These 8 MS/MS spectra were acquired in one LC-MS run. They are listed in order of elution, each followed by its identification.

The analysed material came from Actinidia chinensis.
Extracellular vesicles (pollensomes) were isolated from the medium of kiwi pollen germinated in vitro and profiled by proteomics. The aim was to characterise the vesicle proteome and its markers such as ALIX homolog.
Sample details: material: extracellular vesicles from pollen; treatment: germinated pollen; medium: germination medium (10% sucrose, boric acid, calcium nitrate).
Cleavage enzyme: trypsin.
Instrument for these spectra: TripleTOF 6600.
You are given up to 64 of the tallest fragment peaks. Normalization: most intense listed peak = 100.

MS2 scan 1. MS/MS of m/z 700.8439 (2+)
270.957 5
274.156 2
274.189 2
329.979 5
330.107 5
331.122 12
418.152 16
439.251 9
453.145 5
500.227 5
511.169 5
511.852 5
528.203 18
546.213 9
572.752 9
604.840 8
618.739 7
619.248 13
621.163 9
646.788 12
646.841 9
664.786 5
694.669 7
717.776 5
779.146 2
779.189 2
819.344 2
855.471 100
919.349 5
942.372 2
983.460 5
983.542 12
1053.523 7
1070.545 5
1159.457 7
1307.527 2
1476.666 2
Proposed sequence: SDQSQPENQIVR
Confidence: 0.90
Error: +2.9 ppm
Intensity explained: 53%
From protein: Aminopyrimidine aminohydrolase (CEY00_Acc27401, A0A2R6PKE8)
Organism: Actinidia chinensis
Assignments:
274.189: y2
855.471: y7
983.542: y8
1070.545: y9
331.122: b3
418.152: b4
546.213: b5
1053.523: y9-NH3
528.203: b5-H2O

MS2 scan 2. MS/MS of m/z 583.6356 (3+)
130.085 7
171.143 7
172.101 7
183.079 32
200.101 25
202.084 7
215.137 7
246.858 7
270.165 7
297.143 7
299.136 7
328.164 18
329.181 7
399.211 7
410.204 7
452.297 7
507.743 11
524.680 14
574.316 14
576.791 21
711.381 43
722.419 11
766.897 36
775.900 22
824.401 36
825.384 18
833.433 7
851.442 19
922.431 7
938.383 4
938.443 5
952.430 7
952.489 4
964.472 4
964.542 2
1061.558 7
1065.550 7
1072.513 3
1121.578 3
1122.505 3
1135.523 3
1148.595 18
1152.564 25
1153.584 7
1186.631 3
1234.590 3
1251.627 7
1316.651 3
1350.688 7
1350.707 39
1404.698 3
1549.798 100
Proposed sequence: AQQAVVSLQGGEDKYR
Confidence: 0.99
Error: -0.2 ppm
Intensity explained: 60%
From protein: arginine--tRNA ligase (CEY00_Acc13051, A0A2R6QUZ5)
Organism: Actinidia chinensis
Assignments:
824.401: y7
952.430: y8
1065.550: y9
1152.564: y10
576.791: y10++
1251.627: y11
1350.707: y12
711.381: y13++
1549.798: y14
200.101: b2
328.164: b3
1135.523: y10-NH3
1234.590: y11-NH3
1404.698: y13-NH3
766.897: y14-NH3++
183.079: b2-NH3
329.181: SLQ internal

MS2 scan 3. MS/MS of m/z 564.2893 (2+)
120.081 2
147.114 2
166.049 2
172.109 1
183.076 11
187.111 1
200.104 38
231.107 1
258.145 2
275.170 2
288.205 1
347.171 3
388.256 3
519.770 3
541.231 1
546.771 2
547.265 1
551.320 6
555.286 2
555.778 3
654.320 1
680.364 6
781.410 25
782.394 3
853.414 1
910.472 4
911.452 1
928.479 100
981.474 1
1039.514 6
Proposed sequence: AQFTEYIQK
Confidence: 0.99
Error: -1.6 ppm
Intensity explained: 95%
Assignments:
147.114: y1
275.170: y2
388.256: y3
551.320: y4
680.364: y5
781.410: y6
928.479: y7
200.104: b2
347.171: b3
853.414: b7
981.474: b8
258.145: y2-NH3
910.472: y7-H2O
911.452: y7-NH3
1039.514: y8-NH3
519.770: y8-H2O++
183.076: b2-NH3
172.109: a2
555.286: p-H2O++
555.778: p-NH3++
541.231: FTEY internal
120.081: imm(F)

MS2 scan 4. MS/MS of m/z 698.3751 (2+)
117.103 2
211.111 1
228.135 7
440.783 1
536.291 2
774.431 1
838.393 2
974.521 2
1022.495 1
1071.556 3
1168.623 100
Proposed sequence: VQPPAESLDQLAK
Confidence: 0.90
Error: -3.5 ppm
Intensity explained: 95%
Assignments:
774.431: y7
974.521: y9
1071.556: y10
536.291: y10++
1168.623: y11
228.135: b2
211.111: b2-NH3

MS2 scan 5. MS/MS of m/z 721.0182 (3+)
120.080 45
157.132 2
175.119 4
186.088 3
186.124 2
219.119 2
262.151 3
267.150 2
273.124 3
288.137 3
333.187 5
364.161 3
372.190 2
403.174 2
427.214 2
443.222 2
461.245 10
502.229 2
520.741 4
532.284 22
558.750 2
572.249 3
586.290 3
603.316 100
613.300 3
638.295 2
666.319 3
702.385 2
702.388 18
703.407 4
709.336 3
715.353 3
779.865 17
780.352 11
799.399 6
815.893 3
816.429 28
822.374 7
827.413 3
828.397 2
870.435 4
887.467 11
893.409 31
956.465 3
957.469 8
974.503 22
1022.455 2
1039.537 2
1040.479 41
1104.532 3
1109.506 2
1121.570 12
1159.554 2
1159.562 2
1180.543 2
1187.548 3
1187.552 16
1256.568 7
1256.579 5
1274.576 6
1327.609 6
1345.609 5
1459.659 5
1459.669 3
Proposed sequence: ALAGHQDEAFFSANVAAQASR
Confidence: 0.99
Error: -1.0 ppm
Intensity explained: 82%
From protein: 5-methyltetrahydropteroyltriglutamate--homocysteine S-methyltransferase (CEY00_Acc23028, A0A2R6Q478)
Organism: Actinidia chinensis
Assignments:
175.119: y1
262.151: y2
333.187: y3
461.245: y4
532.284: y5
603.316: y6
702.388: y7
816.429: y8
887.467: y9
974.503: y10
1121.570: y11
822.374: b8
893.409: b9
1040.479: b10
520.741: b10++
1187.548: b11
1274.576: b12
1345.609: b13
1459.659: b14
779.865: b15++
586.290: y6-NH3
799.399: y8-NH3
870.435: y9-NH3
957.469: y10-NH3
1104.532: y11-NH3
403.174: b8-NH3++
1256.568: b12-H2O
1327.609: b13-H2O
157.132: a2
1159.554: a11
186.088: AN internal
372.190: SANV internal
120.080: imm(F)

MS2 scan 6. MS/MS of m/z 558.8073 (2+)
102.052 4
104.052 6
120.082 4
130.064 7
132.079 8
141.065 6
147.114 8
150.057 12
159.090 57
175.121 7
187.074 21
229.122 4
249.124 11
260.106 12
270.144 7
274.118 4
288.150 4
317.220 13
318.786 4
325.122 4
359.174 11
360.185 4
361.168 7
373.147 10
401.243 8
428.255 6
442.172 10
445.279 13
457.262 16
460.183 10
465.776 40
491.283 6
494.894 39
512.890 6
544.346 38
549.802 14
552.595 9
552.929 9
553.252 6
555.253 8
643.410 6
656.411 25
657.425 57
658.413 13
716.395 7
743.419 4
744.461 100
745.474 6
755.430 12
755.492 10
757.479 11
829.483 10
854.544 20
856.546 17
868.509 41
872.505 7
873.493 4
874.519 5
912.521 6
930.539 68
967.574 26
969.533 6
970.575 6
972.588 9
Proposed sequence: GEWSIVQGLK
Confidence: 0.99
Error: +2.3 ppm
Intensity explained: 53%
From protein: Malate dehydrogenase (CEY00_Acc00450, A0A2R6S0Z5)
Organism: Actinidia chinensis
Assignments:
147.114: y1
317.220: y3
445.279: y4
544.346: y5
657.425: y6
744.461: y7
930.539: y8
465.776: y8++
187.074: b2
373.147: b3
460.183: b4
428.255: y4-NH3
912.521: y8-H2O
457.262: y8-NH3++
442.172: b4-H2O
555.253: b5-H2O
549.802: p-H2O++
274.118: WS internal
159.090: imm(W)

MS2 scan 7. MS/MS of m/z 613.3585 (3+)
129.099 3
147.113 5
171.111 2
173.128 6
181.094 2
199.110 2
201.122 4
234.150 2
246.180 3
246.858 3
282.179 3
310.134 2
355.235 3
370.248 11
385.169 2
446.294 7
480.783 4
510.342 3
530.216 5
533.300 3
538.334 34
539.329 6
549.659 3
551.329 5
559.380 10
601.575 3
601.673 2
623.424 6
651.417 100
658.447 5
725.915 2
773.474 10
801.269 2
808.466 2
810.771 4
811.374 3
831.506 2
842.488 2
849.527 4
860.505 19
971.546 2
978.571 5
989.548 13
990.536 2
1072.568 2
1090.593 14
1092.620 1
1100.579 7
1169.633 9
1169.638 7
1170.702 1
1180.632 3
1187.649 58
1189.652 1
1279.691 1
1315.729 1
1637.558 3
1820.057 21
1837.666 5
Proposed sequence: KGAIPALPTESDVLSLVK
Confidence: 0.99
Error: -1.3 ppm
Intensity explained: 77%
From protein: fructokinase (CEY00_Acc24911, A0A2R6PX13)
Organism: Actinidia chinensis
Assignments:
147.113: y1
246.180: y2
446.294: y4
559.380: y5
658.447: y6
773.474: y7
860.505: y8
989.548: y9
1090.593: y10
1187.649: y11
370.248: b4
234.150: b5++
538.334: b6
651.417: b7
849.527: b9
978.571: b10
533.300: b11++
1180.632: b12
1279.691: b13
842.488: y8-H2O
971.546: y9-H2O
1072.568: y10-H2O
1169.638: y11-H2O
725.915: y14-H2O++
831.506: b9-H2O
480.783: b10-H2O++
510.342: a6
623.424: a7
173.128: LS-CO internal
201.122: LS internal
282.179: AIP internal

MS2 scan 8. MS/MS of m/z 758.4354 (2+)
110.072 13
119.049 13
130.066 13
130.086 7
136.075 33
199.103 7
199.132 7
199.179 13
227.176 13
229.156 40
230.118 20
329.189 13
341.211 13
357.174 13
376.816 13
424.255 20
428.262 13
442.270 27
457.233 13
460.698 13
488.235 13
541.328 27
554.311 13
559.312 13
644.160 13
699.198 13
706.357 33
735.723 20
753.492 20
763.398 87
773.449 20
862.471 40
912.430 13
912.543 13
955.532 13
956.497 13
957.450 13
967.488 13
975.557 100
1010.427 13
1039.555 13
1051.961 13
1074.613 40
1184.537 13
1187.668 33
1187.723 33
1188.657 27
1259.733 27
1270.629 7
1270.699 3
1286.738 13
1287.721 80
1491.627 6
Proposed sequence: TAGVLVLVGFPSEVK
Confidence: 0.90
Error: -9.6 ppm
Intensity explained: 43%
From protein: Cinnamyl alcohol dehydrogenase (CEY00_Acc15491, A0A2R6QMY2)
Organism: Actinidia chinensis
Assignments:
559.312: y5
763.398: y7
862.471: y8
975.557: y9
1074.613: y10
1187.723: y11
230.118: b3
329.189: b4
442.270: b5
541.328: b6
753.492: b8
1270.699: b13
130.086: y1-NH3
229.156: y2-NH3
424.255: b5-H2O